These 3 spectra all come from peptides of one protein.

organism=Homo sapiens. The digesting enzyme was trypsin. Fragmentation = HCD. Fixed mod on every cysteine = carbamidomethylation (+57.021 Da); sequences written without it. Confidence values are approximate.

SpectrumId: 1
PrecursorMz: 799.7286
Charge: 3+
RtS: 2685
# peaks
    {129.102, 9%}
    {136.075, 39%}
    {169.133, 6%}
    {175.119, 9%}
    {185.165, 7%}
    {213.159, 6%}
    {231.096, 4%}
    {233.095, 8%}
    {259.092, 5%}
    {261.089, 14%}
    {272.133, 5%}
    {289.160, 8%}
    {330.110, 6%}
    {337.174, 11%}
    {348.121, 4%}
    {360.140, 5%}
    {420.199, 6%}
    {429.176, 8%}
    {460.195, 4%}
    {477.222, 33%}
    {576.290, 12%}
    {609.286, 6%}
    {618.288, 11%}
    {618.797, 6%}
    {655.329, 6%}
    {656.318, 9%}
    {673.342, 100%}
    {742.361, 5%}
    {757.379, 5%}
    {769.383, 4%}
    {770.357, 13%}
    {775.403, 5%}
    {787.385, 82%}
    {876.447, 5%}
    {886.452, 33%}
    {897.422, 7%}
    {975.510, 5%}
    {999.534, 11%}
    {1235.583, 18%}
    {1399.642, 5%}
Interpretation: MESVKTVTTEEYLVNPVGMNR
Match probability: 99%
Peak labels: 136.08 [immonium Y] | 175.12 [y1] | 185.17 [internal-LV-CO] | 213.16 [internal-LV] | 231.10 [internal-TE] | 233.10 [a2] | 259.09 [internal-EE] | 261.09 [b2] | 272.13 [y2-NH3] | 289.16 [y2] | 330.11 [b3-H2O] | 337.17 [y6^2] | 348.12 [b3] | 360.14 [internal-TEE] | 420.20 [y3] | 429.18 [b4-H2O] | 460.20 [y4-NH3] | 477.22 [y4] | 576.29 [y5] | 609.29 [b11-H2O^2] | 618.29 [b11^2] | 656.32 [y6-NH3] | 673.34 [y6] | 770.36 [y7-NH3] | 775.40 [b7] | 787.39 [y7] | 876.45 [b8] | 886.45 [y8] | 999.53 [y9] | 1235.58 [b11]

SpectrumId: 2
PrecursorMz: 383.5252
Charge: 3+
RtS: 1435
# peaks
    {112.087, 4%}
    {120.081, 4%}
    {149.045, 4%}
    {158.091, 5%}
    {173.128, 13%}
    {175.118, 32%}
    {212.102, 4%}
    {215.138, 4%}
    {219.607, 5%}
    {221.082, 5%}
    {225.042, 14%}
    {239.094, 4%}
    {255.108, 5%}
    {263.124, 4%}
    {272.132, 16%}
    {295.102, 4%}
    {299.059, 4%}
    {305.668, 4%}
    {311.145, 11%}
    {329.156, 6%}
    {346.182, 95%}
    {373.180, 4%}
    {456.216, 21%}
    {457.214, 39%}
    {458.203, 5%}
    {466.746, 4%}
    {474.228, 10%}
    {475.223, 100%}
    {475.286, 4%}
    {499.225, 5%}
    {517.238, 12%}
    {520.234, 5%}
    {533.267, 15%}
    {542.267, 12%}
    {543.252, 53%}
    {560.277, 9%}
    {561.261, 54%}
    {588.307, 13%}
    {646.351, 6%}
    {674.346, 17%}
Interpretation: RN(deam)TTSLEGNR
Match probability: 99%
Peak labels: 112.09 [immonium R-NH3] | 158.09 [y1-NH3] | 175.12 [y1] | 255.11 [b2-NH3] | 272.13 [b2] | 329.16 [y3-NH3] | 346.18 [y3] | 373.18 [b3] | 456.22 [b4-H2O] | 457.21 [y4-H2O] | 474.23 [b4] | 475.22 [y4] | 533.27 [a5] | 543.25 [b5-H2O] | 561.26 [b5] | 588.31 [y5] | 646.35 [a6] | 674.35 [b6]

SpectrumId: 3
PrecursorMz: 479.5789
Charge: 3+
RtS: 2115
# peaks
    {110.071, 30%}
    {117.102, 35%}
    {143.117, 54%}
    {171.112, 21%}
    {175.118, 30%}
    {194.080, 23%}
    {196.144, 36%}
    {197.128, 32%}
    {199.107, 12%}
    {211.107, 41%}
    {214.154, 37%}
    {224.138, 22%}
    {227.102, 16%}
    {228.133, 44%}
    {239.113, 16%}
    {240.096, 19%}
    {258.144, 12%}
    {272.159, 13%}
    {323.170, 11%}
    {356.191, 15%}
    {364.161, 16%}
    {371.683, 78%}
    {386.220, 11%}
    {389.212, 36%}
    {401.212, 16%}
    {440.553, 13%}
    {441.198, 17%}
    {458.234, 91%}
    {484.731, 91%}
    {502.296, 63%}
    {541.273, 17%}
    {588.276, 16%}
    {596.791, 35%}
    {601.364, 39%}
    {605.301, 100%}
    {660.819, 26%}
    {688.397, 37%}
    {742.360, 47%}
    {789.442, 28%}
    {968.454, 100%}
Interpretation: VQQLPEHFGPER
Match probability: 99%
Peak labels: 110.07 [immonium H] | 175.12 [y1] | 199.11 [internal-PE-CO] | 211.11 [b2-NH3] | 227.10 [internal-PE] | 228.13 [b2] | 356.19 [b3] | 364.16 [internal-PEH] | 371.68 [y6^2] | 401.21 [y3] | 458.23 [y4] | 484.73 [y8^2] | 541.27 [y9^2] | 588.28 [y5-NH3] | 596.79 [y10-NH3^2] | 605.30 [y5] | 660.82 [y11-NH3^2] | 742.36 [y6] | 968.45 [y8]

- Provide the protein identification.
  Sex comb on midleg-like protein 4 (SCML4, Q8N228).

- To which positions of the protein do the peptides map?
  VQQLPEHFGPER (115-126), MESVKTVTTEEYLVNPVGMNR (225-245), RNTTSLEGNR (314-323).

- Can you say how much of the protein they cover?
  Coverage: 43 of 414 residues, 10%.